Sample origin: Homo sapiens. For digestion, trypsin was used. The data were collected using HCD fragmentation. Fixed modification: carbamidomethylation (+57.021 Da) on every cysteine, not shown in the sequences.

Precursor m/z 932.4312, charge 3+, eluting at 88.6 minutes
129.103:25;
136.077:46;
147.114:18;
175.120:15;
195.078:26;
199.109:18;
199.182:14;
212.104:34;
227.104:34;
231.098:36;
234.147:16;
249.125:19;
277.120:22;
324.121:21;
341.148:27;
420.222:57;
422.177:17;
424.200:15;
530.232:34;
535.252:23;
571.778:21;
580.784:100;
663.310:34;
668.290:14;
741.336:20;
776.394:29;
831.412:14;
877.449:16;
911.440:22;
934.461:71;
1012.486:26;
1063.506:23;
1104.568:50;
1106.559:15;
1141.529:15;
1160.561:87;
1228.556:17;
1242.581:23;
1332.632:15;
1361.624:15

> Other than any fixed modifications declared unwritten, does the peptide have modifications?
Yes. On the peptide: deamidation on Q16.

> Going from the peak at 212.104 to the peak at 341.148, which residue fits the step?
Observed 129.044, residue mass 129.043, matched to glutamate (E).

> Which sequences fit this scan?
NPESNYCLKNDVSNPQ(+0.98)GTLQDGTSR (prob. 99%)

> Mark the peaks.
136.077 immonium Y, 175.120 y1, 195.078 b2-17, 199.109 PE-28 internal, 212.104 b2, 227.104 PE internal, 324.121 b3-17, 341.148 b3, 420.222 y4, 535.252 y5, 571.778 y11-18^2+, 580.784 y11^2+, 663.310 y6, 668.290 b11^2+, 776.394 y7, 877.449 y8, 934.461 y9, 1063.506 y10, 1160.561 y11